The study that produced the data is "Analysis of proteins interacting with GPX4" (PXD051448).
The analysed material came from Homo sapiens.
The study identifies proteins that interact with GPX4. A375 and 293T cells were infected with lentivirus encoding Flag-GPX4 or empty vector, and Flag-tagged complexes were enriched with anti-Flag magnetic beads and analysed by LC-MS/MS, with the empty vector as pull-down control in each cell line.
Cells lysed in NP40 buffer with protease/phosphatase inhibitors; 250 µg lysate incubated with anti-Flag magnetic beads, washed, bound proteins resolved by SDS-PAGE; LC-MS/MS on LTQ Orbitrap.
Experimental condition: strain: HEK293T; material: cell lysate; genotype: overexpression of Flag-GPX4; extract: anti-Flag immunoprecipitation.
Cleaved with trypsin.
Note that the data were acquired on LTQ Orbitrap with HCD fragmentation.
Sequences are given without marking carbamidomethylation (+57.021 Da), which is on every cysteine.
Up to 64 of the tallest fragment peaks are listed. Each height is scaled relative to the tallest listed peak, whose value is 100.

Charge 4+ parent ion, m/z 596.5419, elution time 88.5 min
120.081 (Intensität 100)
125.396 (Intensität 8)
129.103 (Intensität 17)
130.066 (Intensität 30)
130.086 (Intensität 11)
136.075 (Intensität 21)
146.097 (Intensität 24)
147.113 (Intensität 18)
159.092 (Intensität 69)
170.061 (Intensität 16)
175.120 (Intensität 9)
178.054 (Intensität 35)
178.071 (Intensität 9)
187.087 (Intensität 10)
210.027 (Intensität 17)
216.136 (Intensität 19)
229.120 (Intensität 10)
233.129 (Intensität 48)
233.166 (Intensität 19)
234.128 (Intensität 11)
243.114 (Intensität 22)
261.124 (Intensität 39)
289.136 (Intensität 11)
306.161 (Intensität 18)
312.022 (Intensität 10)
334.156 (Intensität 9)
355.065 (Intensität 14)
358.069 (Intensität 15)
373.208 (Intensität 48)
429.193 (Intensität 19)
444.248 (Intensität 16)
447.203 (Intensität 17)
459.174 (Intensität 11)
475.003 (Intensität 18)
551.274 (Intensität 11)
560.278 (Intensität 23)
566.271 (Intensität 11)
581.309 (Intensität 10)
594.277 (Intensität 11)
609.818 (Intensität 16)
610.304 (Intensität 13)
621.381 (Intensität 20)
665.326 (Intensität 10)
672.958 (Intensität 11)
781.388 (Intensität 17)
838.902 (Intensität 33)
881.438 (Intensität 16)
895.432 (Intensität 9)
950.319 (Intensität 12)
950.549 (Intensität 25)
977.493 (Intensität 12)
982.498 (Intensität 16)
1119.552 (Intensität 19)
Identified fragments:
y1+ 147.11
y3+ 373.21
y4+ 444.25
y5+ 581.31
y8+ 881.44
y9+ 982.50
y10+ 1119.55
y10++ 560.28
y11++ 609.82
y14++ 781.39
y15++ 838.90
y16++ 895.43
b2+ 261.12
b3+ 447.20
b4+ 594.28
y1-H2O+ 129.10
y1-NH3+ 130.09
y2-NH3++ 130.07
y6-NH3+ 665.33
y10-H2O++ 551.27
b2-H2O+ 243.11
b3-H2O+ 429.19
a1+ 146.10
a2+ 233.13
ID internal 229.12
WF-CO internal 306.16
WF internal 334.16
DDVE internal 459.17
F immonium 120.08
W immonium 159.09
Best candidate: [+26.0157]-FSWFIDDVEVHTAQTHAPEK
Match probability: 0.85
PTMs: an acetaldehyde adduct on the N-terminus
Error: +4.4 ppm
Explained intensity: 67%
Backbone bonds with an ion: 13 of 19
Neutral mass: 2382.138 Da